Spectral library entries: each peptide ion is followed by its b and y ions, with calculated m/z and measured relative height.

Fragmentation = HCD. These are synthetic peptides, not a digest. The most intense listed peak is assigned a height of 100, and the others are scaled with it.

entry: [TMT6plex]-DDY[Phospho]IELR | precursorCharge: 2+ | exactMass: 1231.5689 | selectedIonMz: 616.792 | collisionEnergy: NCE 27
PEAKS
175.119 <38%> <y1>
288.203 <100%> <y2>
345.197 <11%> <b1>
417.246 <2%> <y3>
460.224 <20%> <b2>
530.330 <2%> <y4>
703.254 <7%> <b3>
773.359 <8%> <y5>
816.338 <7%> <b4>
888.386 <4%> <y6>
945.380 <38%> <b5>
1058.464 <10%> <b6>

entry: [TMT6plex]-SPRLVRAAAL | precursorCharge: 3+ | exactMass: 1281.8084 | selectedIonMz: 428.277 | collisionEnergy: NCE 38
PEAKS
132.102 <100%> <y1>
203.139 <38%> <y2>
285.682 <62%> <b3^2>
317.202 <79%> <b1>
342.224 <17%> <b4^2>
357.237 <4%> <y7^2>
391.758 <26%> <b5^2>
435.288 <2%> <y8^2>
469.809 <4%> <b6^2>
483.814 <43%> <y9^2>
501.314 <13%> <y5>
505.327 <4%> <b7^2>
540.846 <8%> <b8^2>
570.356 <2%> <b3>
576.364 <4%> <b9^2>
600.383 <38%> <y6>
713.467 <26%> <y7>

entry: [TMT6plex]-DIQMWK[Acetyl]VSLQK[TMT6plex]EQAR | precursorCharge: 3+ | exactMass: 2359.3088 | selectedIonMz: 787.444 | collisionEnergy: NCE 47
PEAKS
175.119 <29%> <y1>
246.156 <6%> <y2>
345.197 <100%> <b1>
374.215 <18%> <y3>
430.761 <1%> <y5^2>
458.281 <40%> <b2>
503.257 <5%> <y4>
537.286 <2%> <b6^2>
551.333 <1%> <y7^2>
586.340 <80%> <b3>
594.849 <2%> <y8^2>
717.380 <34%> <b4>
729.435 <1%> <y10^2>
860.515 <3%> <y5>
903.460 <9%> <b5>
988.574 <2%> <y6>
1073.565 <5%> <b6>
1101.658 <3%> <y7>
1172.634 <3%> <b7>
1188.690 <7%> <y8>
1287.758 <5%> <y9>
1457.864 <2%> <y10>

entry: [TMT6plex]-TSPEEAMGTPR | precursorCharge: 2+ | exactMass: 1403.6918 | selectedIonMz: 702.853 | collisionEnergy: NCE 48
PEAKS
175.119 <71%> <y1>
272.172 <100%> <y2>
331.218 <95%> <b1>
373.219 <8%> <y3>
418.250 <97%> <b2>
430.241 <10%> <y4>
561.281 <7%> <y5>
632.318 <34%> <y6>
644.345 <73%> <b4>
761.361 <19%> <y7>
773.388 <90%> <b5>
844.425 <46%> <b6>
975.465 <7%> <b7>
987.456 <10%> <y9>
1032.487 <7%> <b8>
1074.488 <7%> <y10>
1230.587 <8%> <b10>

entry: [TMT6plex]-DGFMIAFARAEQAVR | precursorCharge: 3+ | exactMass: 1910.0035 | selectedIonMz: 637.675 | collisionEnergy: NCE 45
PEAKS
175.119 <95%> <y1>
274.187 <9%> <y2>
345.197 <17%> <b1>
402.219 <26%> <b2>
450.754 <3%> <y8^2>
473.283 <23%> <y4>
524.288 <4%> <y9^2>
549.287 <100%> <b3>
559.807 <3%> <y10^2>
602.326 <10%> <y5>
616.349 <2%> <y11^2>
619.831 <6%> <b9^2>
655.350 <3%> <b10^2>
673.363 <23%> <y6>
680.328 <91%> <b4>
681.869 <2%> <y12^2>
719.871 <14%> <b11^2>
755.403 <1%> <y13^2>
783.914 <25%> <y14^2>
793.412 <27%> <b5>
819.419 <3%> <b13^2>
864.449 <18%> <b6>
1011.517 <3%> <b7>
1082.554 <2%> <b8>
1118.607 <1%> <y10>

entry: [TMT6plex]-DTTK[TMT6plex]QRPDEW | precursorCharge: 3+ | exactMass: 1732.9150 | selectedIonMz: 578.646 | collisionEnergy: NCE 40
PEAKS
205.097 <25%> <y1>
345.197 <64%> <b1>
446.245 <21%> <b2>
452.779 <79%> <b4^2>
516.808 <46%> <b5^2>
546.219 <18%> <y4>
547.292 <7%> <b3>
594.859 <14%> <b6^2>
644.846 <14%> <y8^2>
695.370 <100%> <y9^2>
700.899 <14%> <b8^2>